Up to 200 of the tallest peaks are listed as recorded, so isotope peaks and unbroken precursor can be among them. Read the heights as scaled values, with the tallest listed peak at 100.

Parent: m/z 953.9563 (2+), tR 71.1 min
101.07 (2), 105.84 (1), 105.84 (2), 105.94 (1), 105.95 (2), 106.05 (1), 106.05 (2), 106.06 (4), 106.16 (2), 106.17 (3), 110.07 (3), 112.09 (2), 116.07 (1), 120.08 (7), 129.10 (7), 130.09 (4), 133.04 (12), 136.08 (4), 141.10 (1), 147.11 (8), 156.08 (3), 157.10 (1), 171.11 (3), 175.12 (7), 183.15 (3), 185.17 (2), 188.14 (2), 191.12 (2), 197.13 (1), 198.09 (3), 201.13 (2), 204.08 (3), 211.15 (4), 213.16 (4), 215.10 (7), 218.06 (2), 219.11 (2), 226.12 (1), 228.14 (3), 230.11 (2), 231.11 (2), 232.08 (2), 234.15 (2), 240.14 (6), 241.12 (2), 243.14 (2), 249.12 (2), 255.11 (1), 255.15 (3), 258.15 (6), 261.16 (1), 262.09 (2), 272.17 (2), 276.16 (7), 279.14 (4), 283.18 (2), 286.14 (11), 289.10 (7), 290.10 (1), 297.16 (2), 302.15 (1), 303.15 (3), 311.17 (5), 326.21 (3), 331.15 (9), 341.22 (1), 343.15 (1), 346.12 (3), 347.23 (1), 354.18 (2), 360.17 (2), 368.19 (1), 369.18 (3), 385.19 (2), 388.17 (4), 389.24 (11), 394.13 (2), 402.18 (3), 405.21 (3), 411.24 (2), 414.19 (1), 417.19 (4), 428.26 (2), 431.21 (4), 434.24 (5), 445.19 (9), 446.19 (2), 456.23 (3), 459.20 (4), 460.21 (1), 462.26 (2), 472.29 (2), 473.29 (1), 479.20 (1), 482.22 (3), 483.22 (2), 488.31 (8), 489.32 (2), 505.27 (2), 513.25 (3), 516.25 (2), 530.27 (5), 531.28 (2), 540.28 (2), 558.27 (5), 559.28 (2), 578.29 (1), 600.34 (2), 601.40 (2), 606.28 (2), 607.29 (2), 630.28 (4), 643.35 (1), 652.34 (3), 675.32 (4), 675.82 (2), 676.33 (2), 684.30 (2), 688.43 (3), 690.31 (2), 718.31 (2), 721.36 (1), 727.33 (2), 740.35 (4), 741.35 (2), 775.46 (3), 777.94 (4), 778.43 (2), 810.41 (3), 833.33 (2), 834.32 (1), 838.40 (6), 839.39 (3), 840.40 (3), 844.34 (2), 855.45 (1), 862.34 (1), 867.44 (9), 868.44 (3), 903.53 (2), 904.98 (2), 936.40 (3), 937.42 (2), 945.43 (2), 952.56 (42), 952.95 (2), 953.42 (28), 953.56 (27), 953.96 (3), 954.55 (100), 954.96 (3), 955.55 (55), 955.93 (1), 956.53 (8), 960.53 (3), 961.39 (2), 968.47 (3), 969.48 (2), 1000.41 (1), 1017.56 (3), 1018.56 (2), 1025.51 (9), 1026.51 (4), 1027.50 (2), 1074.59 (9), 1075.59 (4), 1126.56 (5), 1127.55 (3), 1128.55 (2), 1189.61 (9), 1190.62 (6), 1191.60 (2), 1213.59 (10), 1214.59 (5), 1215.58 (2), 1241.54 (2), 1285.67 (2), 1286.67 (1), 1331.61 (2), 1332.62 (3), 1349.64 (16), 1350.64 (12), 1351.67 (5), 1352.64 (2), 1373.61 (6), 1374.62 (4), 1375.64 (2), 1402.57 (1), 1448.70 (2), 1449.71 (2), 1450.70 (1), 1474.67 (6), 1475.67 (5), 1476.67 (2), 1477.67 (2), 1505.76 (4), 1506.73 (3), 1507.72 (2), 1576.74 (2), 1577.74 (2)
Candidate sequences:
1. IGC(+57.02)AGVC(+57.02)N(+0.98)GGGGASSIVIEK - 99%
Molecular formula: C77H131N23O29S2
Error: +2.9 ppm
Share of listed intensity explained: 24%
Backbone bonds with an ion: 17 of 19
From protein: Acetyl-CoA acetyltransferase (ERG10, A0A1D8PH52)
Protein positions: 376-395
Precursor neutral mass: 1905.898 Da
Residues the ladder does not order: I1-G2, G12-A13
Annotated peaks: 129.10 (y1-H2O); 130.09 (y1-NH3); 133.04 (imm C(cam)); 147.11 (y1); 171.11 (b2); 228.14 (int(AGV)); 258.15 (y2-H2O); 276.16 (y2); 289.10 (int(GC(+57.02)A)); 290.10 (int(GC(+57.02)A) iso1); 303.15 (a3); 331.15 (b3); 346.12 (int(GC(+57.02)AG)); 389.24 (y3); 402.18 (b4); 431.21 (a5); 459.20 (b5); 460.21 (b5 iso1); 488.31 (y4); 489.32 (y4 iso1); 558.27 (b6); 559.28 (b6 iso1); 601.40 (y5); 675.32 (y14++); 675.82 (y14++ iso1); 688.43 (y6); 690.31 (a7); 718.31 (b7); 775.46 (y7); 833.33 (b8); 903.53 (y9); 945.43 (p-NH3++); 953.96 (p++); 960.53 (y10); 1017.56 (y11); 1018.56 (y11 iso1); 1074.59 (y12); 1075.59 (y12 iso1); 1189.61 (y13); 1190.62 (y13 iso1); 1332.62 (y14-NH3); 1349.64 (y14); 1350.64 (y14 iso1); 1402.57 (b16-NH3); 1448.70 (y15); 1449.71 (y15 iso1); 1450.70 (y15 iso2)

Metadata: Material from Candida albicans was analysed. The enzyme used for digestion was trypsin. Precursors were fragmented using HCD; instrument: LTQ Orbitrap Elite.